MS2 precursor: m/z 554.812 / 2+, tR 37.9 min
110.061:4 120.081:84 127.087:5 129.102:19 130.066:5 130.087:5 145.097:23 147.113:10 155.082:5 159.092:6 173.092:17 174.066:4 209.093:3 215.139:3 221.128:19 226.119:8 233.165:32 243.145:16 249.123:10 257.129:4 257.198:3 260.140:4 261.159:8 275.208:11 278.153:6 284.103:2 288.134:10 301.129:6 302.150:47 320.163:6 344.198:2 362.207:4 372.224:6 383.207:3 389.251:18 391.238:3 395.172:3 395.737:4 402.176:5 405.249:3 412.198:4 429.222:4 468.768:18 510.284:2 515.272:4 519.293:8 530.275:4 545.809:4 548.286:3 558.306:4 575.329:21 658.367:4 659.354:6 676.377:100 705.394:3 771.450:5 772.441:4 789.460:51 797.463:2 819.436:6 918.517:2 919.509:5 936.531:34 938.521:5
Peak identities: 676.377 y5, 120.081 F immonium, 789.460 y6, 302.150 b3-18, 936.531 y7, 233.165 int(FI-28), 145.097 a2, 575.329 y4, 129.102 y1-18, 221.128 int(TF-28), 468.768 y7^2+, 389.251 y3, 173.092 b2, 243.145 int(NK), 275.208 y2, 249.123 int(TF), 288.134 int(TW), 147.113 y1, 261.159 int(FI), 519.293 y8^2+, 659.354 y5-17, 372.224 y3-17, 159.092 W immonium, 320.163 b3, 301.129 int(WN), 155.082 b2-18, 130.087 y1-17, 402.176 int(TWN), 771.450 y6-18, 919.509 y7-17, 260.140 int(TW-28), 545.809 prec-18^2+, 530.275 int(TWNK), 558.306 y4-17, 362.207 int(TFI), 772.441 y6-17, 429.222 int(WNK), 658.367 y5-18, 548.286 int(FITW), 257.198 y2-18, 215.139 int(IT), 918.517 y7-18, 510.284 y8-18^2+, 344.198 int(TFI-18)
Possible peptides:
#1 ATFITWNKK (confidence 99%)
Elemental formula: C53H81N13O13; Theoretical neutral mass: 1107.6077 Da; Cleavages seen: 8 of 8; From protein: Glycerol kinase 5 (GK5, Q6ZS86); Organism: Homo sapiens; Measured neutral mass: 1107.609 Da

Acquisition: Organism(s): Homo sapiens. The sample was digested using trypsin. Tandem mass spectra were obtained by HCD.